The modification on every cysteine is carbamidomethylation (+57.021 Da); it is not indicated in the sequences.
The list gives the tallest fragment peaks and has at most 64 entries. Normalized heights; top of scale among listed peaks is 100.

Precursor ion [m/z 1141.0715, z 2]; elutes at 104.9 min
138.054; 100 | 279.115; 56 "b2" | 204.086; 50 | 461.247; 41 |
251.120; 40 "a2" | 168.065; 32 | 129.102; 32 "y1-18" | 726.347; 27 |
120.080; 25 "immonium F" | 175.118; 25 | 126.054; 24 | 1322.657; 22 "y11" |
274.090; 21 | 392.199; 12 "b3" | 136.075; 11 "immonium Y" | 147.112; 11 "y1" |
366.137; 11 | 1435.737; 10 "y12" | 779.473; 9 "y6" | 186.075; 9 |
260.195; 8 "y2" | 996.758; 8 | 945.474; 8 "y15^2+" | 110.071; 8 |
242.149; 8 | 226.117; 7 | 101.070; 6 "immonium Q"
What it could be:
* MFLQYYLNEQGDRVYTLK	fairly high
PTMs: none
Molecular formula: C105H157N25O30S
Calculated monoisotopic mass: 2280.1249 Da
Error: +1.6 ppm
Intensity explained: 41%
Cleavages seen: 7 of 17
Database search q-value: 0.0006
Protein match: H/ACA ribonucleoprotein complex subunit 3 (Nop10, Q9CQS2)
Protein's organism: Mus musculus
Neutral mass: 2280.128 Da

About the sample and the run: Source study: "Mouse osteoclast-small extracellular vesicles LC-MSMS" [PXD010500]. The sample analysed here came from Mus musculus. Proteomic profiling of small extracellular vesicles secreted by maturing osteoclasts differentiated from the mouse RAW264.7 cell line with RANKL and M-CSF. A single run of the vesicle fraction was analyzed to catalogue vesicle proteins. Sample conditions: strain: RAW264.7; material: small extracellular vesicles from maturing osteoclasts; treatment: RANKL 100 ng/mL and M-CSF 10 ng/mL; medium: alpha-MEM with 10% FBS; extract: 100,000 g pellet, tryptic digest. Digest: trypsin. MS instrument: Q Exactive.